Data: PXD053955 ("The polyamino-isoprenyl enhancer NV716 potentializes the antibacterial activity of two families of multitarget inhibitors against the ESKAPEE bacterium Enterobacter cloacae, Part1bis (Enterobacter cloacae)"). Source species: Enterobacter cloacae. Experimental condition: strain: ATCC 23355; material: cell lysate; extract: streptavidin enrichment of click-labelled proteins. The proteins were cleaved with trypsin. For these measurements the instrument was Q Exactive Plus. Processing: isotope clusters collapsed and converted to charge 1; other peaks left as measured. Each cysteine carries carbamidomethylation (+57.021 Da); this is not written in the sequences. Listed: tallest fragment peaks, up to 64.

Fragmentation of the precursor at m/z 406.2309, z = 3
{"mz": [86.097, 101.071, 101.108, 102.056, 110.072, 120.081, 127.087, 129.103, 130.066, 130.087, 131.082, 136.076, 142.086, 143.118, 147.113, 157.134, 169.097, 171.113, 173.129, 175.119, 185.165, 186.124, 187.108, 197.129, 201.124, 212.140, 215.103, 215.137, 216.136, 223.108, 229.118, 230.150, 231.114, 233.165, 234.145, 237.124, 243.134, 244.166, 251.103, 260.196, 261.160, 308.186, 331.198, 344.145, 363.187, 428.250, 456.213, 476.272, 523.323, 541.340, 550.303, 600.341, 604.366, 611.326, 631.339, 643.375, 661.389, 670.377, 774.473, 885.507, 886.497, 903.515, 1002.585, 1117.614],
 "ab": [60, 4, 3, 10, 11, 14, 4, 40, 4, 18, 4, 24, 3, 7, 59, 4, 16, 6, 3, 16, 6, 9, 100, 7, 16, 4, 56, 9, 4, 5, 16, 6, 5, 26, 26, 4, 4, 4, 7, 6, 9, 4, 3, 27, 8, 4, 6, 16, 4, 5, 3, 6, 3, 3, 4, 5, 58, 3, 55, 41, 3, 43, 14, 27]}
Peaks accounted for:
immonium L/I 86.097
immonium K 101.108
immonium E 102.056
y1-18 129.103
y1-17 130.087
internal-IG-28 143.118
y1 147.113
internal-IG 171.113
internal-GK 186.124
a2 187.108
internal-VE-28 201.124
b2 215.103
y2-18 216.136
internal-VE 229.118
y2 234.145
internal-EI 243.134
y6^2 331.198
internal-DVE 344.145
y3 363.187
internal-EIGK 428.250
y4 476.272
y10-18^2 550.303
y5 604.366
y6-18 643.375
y6 661.389
y7 774.473
y8-18 885.507
y8-17 886.497
y8 903.515
y9 1002.585
y10 1117.614
Rank 1: VDVEIGKIESK
Match confidence: near certain
Modifications: none
Chemical formula: C53H93N13O19
Calculated mass: 1215.6711 Da
Intensity explained: 76%
Cleavages seen: 10 of 10
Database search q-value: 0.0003
Neutral mass: 1215.671 Da
Order not shown by the fragments: none